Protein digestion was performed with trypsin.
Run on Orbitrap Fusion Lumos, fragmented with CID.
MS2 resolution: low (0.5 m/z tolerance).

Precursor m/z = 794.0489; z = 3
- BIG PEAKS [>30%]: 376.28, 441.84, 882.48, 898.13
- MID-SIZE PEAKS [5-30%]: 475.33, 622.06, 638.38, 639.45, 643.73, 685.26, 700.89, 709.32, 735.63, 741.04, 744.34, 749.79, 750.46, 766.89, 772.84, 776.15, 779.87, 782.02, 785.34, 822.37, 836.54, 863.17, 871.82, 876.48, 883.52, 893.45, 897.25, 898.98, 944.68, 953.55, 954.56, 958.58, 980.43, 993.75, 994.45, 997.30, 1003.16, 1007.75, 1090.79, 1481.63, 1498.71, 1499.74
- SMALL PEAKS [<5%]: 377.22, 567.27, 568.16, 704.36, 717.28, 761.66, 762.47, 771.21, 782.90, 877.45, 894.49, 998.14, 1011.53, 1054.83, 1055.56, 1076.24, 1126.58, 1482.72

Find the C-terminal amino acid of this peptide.
Lysine (K)

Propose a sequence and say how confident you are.
1. QAHLC(+57.02)VLASNC(+57.02)DEPM(+15.99)YVK(+229.16) | firm, 99%

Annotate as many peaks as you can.
376.28 y1; 475.33 y2; 638.38 y3; 785.34 y4; 882.48 y5; 441.84 y5^2+; 1011.53 y6; 700.89 y9^2+; 744.34 y10^2+; 779.87 y11^2+; 836.54 y12^2+; 1090.79 y16^2+; 709.32 b6; 822.37 b7; 893.45 b8; 980.43 b9; 685.26 b12^2+; 1498.71 b13; 749.79 b13^2+; 871.82 b15^2+; 953.55 b16^2+; 1003.16 b17^2+; 876.48 b8-NH3; 1481.63 b13-NH3; 741.04 b13-H2O^2+; 377.22 y1 M+1; 639.45 y3 M+1; 877.45 b8-NH3 M+1; 883.52 y5 M+1; 894.49 b8 M+1; 1482.72 b13-NH3 M+1; 1499.74 b13 M+1

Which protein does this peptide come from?
Small ribosomal subunit protein eS12 (RPS12, P25398), residues 46 to 63.

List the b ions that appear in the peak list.
b6, b7, b8, b9, b12, b13, b15, b16 and b17.